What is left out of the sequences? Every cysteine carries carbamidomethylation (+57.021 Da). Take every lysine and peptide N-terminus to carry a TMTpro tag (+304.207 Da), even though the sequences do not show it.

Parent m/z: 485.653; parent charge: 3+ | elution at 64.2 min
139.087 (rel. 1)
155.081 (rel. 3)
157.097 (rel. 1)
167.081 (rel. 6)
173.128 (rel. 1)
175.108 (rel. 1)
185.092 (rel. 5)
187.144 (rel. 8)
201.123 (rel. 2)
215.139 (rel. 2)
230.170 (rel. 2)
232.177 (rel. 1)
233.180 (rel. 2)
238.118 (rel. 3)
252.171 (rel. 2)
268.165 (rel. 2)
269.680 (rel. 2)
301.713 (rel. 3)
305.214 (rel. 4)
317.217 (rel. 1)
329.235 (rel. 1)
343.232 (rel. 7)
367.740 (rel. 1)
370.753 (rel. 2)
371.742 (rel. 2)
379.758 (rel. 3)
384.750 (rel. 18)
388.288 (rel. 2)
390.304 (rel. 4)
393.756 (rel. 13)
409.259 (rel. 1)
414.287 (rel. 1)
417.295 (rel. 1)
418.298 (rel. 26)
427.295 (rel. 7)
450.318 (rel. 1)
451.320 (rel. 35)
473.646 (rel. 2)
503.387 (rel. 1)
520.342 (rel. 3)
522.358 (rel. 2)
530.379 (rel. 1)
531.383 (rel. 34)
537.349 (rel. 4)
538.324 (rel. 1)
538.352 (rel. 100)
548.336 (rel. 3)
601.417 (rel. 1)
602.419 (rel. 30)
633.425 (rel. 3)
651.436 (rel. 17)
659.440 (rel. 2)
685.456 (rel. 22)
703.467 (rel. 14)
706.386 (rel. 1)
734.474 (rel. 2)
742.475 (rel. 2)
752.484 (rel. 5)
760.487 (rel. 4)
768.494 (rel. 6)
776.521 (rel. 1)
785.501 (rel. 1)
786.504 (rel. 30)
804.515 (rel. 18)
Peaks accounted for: 451.320 [y(1) +K] | 538.352 [y(2) +S] | 269.680 [y(2)(2+)] | 651.436 [y(3) +L] | 752.484 [y(4) +T] | 418.298 [b(1) +I] | 531.383 [b(2) +I] | 602.419 [b(3) +A] | 703.467 [b(4) +T] | 804.515 [b(5) +T] | 520.342 [y(2)-H2O] | 633.425 [y(3)-H2O] | 317.217 [y(3)-H2O(2+)] | 734.474 [y(4)-H2O] | 367.740 [y(4)-H2O(2+)] | 685.456 [b(4)-H2O] | 786.504 [b(5)-H2O] | 390.304 [a(1)] | 503.387 [a(2)] | 776.521 [a(5)] | 173.128 [internal LS-CO] | 187.144 [internal TL-CO] | 201.123 [internal LS] | 215.139 [internal TL] | 305.214 [tag ion]
Hits:
  IIATTLSK (99%)
Mods: only the fixed ones | Molecular formula: C54[13C]14H121N11[15N]4O18 | Share of listed intensity explained: 75% | Protein: Mitogen-activated protein kinase kinase kinase 5 (Map3k5, O35099) | Protein positions: 1112-1119 | Residues the ladder does not order: none

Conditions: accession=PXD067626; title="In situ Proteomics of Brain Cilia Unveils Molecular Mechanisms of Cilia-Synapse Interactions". Derived from Mus musculus. Sample details: extract: streptavidin-enriched biotinylated proteins; fraction: fraction 11. Proteins were proteolysed with trypsin. How were the ions fragmented? By HCD.